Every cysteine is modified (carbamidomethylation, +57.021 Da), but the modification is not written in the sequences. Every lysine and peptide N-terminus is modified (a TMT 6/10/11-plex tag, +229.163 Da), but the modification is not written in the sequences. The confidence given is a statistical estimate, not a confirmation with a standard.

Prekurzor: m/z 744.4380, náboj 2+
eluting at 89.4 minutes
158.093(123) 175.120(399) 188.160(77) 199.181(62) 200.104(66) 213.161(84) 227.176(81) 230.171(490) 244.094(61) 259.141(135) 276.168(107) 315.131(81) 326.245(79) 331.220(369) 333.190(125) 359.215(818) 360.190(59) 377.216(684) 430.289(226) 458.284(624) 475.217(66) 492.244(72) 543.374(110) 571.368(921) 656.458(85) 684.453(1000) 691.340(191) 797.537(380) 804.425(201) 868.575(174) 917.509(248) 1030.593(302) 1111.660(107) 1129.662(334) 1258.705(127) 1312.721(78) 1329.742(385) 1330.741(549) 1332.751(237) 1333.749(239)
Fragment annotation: 175.120: y1 +R, 276.168: y2 +T, 377.216: y3 +T, 492.244: y4 +D, 691.340: y6 +AQ, 804.425: y7 +I, 917.509: y8 +L, 1030.593: y9 +L, 1129.662: y10 +V, 359.215: b1 +E, 458.284: b2 +V, 571.368: b3 +L, 684.453: b4 +L, 797.537: b5 +I, 868.575: b6 +A, 1111.660: b8 +QD, 158.093: y1-NH3, 259.141: y2-NH3, 360.190: y3-NH3, 475.217: y4-NH3, 331.220: a1, 430.289: a2, 543.374: a3, 656.458: a4, 199.181: int. LL-CO, 200.104: int. AQ, 213.161: int. VL, 227.176: int. LL, 244.094: int. QD, 315.131: int. AQD, 326.245: int. VLL, 230.171: intact tag
Peptide matches:
- EVLLIAQDTTR, firm, 99%
Elemental formula: C62[13C]4H115N16[15N]O21
Calculated mass: 1486.8558 Da
Mass error: +3.8 ppm
Share of listed intensity explained: 83%
Protein: Ribosomal protein uS12 methylthiotransferase RimO (rimO, Q24W37)
Protein positions: 197-207
Residues whose order the peaks leave open: none

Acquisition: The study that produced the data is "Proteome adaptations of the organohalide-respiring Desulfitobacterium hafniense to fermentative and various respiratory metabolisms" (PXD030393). Origin (species): Desulfitobacterium hafniense DCB-2. Recorded for this sample: strain: DCB-2; material: cells; extract: OFF-Gel peptide fraction; fraction: 01. The enzyme used for digestion was trypsin. Mass spectrometer Orbitrap Fusion Lumos, fragmentation HCD.